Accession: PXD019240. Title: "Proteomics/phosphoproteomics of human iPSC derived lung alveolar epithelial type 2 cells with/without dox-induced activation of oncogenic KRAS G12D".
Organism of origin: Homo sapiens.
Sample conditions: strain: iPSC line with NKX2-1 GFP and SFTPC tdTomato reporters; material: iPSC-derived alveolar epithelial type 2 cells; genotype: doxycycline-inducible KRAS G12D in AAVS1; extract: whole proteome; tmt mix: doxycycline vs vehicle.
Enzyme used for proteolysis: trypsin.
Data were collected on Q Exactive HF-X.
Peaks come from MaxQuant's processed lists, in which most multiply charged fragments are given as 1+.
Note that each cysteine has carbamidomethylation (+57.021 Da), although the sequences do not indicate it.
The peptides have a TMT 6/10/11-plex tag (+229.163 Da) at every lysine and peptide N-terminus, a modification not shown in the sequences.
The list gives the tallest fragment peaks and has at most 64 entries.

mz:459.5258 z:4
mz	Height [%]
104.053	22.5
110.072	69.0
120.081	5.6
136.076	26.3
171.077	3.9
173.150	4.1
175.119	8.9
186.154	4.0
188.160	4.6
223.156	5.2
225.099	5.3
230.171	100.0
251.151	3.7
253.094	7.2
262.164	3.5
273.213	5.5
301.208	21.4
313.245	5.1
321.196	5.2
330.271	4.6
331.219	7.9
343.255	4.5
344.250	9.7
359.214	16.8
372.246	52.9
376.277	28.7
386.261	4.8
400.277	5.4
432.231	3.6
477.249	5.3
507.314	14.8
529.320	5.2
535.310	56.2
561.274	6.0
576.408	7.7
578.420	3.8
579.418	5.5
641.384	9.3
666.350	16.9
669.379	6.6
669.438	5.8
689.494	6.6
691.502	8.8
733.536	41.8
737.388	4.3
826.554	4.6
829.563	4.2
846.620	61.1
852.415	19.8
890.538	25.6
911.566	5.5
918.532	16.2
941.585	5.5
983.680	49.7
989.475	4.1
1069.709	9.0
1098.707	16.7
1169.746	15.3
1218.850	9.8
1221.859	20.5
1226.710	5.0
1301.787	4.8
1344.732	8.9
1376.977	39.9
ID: AAYMADHLKK
Probability correct: 0.99
Precursor error: -0.1 ppm | Matched intensity: 67% | Bonds covered: 9 of 9 | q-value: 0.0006 | Protein: POZ-, AT hook-, and zinc finger-containing protein 1 (PATZ1, Q9HBE1) | Protein positions: 479-488
Explained peaks: 104.05 -> M immonium, 110.07 -> H immonium, 136.08 -> Y immonium, 223.16 -> HL-28 internal, 225.10 -> DH-28 internal, 230.17 -> tag ion, 251.15 -> HL internal, 253.09 -> DH internal, 273.21 -> a1, 301.21 -> b1, 344.25 -> a2, 372.25 -> b2, 376.28 -> y1, 507.31 -> a3, 535.31 -> b3, 666.35 -> b4, 733.54 -> y2, 737.39 -> b5, 846.62 -> y3, 852.42 -> b6, 983.68 -> y4, 989.48 -> b7, 1098.71 -> y5, 1169.75 -> y6